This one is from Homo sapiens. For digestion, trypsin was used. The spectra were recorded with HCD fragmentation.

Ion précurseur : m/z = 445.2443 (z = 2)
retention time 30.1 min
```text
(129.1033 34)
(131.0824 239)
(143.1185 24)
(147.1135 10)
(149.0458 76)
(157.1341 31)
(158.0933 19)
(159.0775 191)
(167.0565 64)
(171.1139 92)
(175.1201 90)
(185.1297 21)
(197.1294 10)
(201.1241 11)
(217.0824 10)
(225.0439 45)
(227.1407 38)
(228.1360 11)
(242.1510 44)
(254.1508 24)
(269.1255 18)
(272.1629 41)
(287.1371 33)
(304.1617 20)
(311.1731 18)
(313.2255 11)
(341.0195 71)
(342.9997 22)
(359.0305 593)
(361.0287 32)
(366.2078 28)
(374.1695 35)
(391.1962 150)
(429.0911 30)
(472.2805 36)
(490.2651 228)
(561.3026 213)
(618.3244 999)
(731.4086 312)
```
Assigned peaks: y_1+ +R at 175.1201 | y_2+ +Q(deam) at 304.1617 | y_3+ +S at 391.1962 | y_4+ +V at 490.2651 | y_5+ +A at 561.3026 | y_6+ +G at 618.3244 | y_7+ +L at 731.4086 | y_7++ at 366.2078 | b_2+ +SA at 159.0775 | b_3+ +L at 272.1629 | y_1-NH3+ at 158.0933 | y_2-NH3+ at 287.1371 | y_3-NH3+ at 374.1695 | b_3-H2O+ at 254.1508 | b_4-H2O+ at 311.1731 | a_2+ at 131.0824 | internal LG-CO at 143.1185 | internal AL-CO at 157.1341 | internal LG at 171.1139 | internal AL at 185.1297 | internal SQ(deam) at 217.0824 | internal GAV at 228.1360 | internal ALG at 242.1510
Peptide: SALGAVSQ(deam)R
Match confidence: 99%
Monoisotopic mass: 888.4665 Da; Mass error: +8.5 ppm; Bonds covered: 7 of 8; Source protein: Protein PIMREG (PIMREG, Q9BSJ6); Measured neutral mass: 888.474 Da